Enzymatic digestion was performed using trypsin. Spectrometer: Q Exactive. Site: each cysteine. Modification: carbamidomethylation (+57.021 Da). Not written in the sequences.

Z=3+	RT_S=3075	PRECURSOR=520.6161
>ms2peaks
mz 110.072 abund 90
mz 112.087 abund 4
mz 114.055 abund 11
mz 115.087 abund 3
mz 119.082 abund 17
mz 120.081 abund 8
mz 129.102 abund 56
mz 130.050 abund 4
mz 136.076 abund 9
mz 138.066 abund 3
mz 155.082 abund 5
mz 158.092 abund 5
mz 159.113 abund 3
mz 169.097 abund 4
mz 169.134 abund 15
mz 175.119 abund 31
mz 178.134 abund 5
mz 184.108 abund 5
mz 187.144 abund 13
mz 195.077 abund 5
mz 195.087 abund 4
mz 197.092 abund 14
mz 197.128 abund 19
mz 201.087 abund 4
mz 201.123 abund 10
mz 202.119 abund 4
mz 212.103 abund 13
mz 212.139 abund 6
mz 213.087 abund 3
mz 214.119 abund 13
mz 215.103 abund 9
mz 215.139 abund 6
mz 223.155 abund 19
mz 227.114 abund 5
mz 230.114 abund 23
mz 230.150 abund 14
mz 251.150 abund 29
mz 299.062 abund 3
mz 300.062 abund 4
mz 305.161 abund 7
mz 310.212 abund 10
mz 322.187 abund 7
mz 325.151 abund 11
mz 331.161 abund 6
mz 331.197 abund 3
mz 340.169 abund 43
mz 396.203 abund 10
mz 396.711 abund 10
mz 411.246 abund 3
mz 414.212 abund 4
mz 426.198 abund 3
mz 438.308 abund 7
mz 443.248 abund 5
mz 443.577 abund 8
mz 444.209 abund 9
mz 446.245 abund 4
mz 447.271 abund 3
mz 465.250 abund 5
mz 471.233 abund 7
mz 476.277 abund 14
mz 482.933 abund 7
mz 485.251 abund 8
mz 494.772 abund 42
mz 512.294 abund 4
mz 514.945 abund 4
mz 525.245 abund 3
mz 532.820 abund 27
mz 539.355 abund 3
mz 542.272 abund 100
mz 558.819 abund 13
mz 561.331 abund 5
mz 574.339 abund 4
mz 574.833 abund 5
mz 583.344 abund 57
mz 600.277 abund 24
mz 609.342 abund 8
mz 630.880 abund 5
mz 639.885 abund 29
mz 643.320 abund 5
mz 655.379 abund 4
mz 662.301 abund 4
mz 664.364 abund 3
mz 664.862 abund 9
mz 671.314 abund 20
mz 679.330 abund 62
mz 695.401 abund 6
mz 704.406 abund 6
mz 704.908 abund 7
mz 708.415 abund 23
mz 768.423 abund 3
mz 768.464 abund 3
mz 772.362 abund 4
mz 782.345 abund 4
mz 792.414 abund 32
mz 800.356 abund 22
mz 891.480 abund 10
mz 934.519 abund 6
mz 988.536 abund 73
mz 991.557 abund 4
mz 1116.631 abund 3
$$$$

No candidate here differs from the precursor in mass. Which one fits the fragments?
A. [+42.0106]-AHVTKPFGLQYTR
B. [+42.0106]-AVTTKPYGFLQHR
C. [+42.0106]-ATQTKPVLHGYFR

Chosen: C ([+42.0106]-ATQTKPVLHGYFR). Matched fragment ions of the b and y series: 3 for A, 2 for B and 19 for C.

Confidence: 0.99
Interpreted peaks: imm H = 110.07 | imm R-NH3 = 112.09 | b1 = 114.06 | imm F = 120.08 | imm Y = 136.08 | y1-NH3 = 158.09 | int PV-CO = 169.13 | y1 = 175.12 | int HG = 195.09 | b2-H2O = 197.09 | int PV = 197.13 | int TQ-CO = 202.12 | int TQ-H2O = 212.10 | int TK-H2O = 212.14 | b2 = 215.10 | int LH-CO = 223.16 | int TQ = 230.11 | int TK = 230.15 | int LH = 251.15 | y2-NH3 = 305.16 | int PVL = 310.21 | y2 = 322.19 | b3-H2O = 325.15 | int TQT = 331.16 | y5++ = 340.17 | y6++ = 396.71 | b4-H2O = 426.20 | int KPVL = 438.31 | b4 = 444.21 | y7++ = 446.25 | int PVLH = 447.27 | int LHGY = 471.23 | y12+++ = 482.93 | y3 = 485.25 | y8++ = 494.77 | parent-NH3+++ = 514.95 | y4-NH3 = 525.25 | y4 = 542.27 | y9++ = 558.82 | y10++ = 609.34 | y5-NH3 = 662.30 | y11-H2O++ = 664.36 | y11-NH3++ = 664.86 | y5 = 679.33 | b7 = 768.42 | y6 = 792.41 | y7 = 891.48 | y8 = 988.54 | y9 = 1116.63